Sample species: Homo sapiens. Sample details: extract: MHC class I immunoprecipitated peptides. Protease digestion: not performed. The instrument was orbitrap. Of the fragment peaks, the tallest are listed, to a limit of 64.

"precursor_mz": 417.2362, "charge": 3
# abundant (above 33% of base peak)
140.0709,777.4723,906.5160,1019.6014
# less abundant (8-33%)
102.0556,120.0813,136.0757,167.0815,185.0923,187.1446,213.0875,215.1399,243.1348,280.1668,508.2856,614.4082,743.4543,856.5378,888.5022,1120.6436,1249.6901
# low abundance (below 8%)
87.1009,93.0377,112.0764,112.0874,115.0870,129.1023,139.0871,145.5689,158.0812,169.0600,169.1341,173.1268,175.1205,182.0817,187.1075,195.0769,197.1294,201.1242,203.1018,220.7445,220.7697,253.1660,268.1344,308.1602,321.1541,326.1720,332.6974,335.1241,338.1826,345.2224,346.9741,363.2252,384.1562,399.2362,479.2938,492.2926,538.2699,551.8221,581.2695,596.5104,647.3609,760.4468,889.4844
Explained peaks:
m/z 182.0817: y1 +Y
m/z 338.1826: y2 +R
m/z 508.2856: y4 +GL
m/z 332.6974: y5 2+ +R
m/z 777.4723: y6 +L
m/z 906.5160: y7 +E
m/z 1019.6014: y8 +L
m/z 1120.6436: y9 +T
m/z 321.1541: y2-NH3
m/z 647.3609: y5-NH3
m/z 760.4468: y6-NH3
m/z 888.5022: y7-H2O
m/z 889.4844: y7-NH3
m/z 551.8221: y9-H2O 2+
m/z 213.0875: b2-H2O
m/z 326.1720: b3-H2O
m/z 102.0556: a1
m/z 203.1018: a2
m/z 1249.6901: parent
m/z 187.1446: int(TL-CO)
m/z 197.1294: int(TL-H2O)
m/z 215.1399: int(TL)
m/z 243.1348: int(LE)
m/z 399.2362: int(ELR)
m/z 112.0874: imm. R-NH3
m/z 136.0757: imm. Y
Shortlist:
  ETLELRGLRY: 99%
Share of listed intensity explained: 63%
From protein: Disco-interacting protein 2 homolog B (DIP2B, Q9P265)
Organism: Homo sapiens
Precursor neutral mass: 1248.687 Da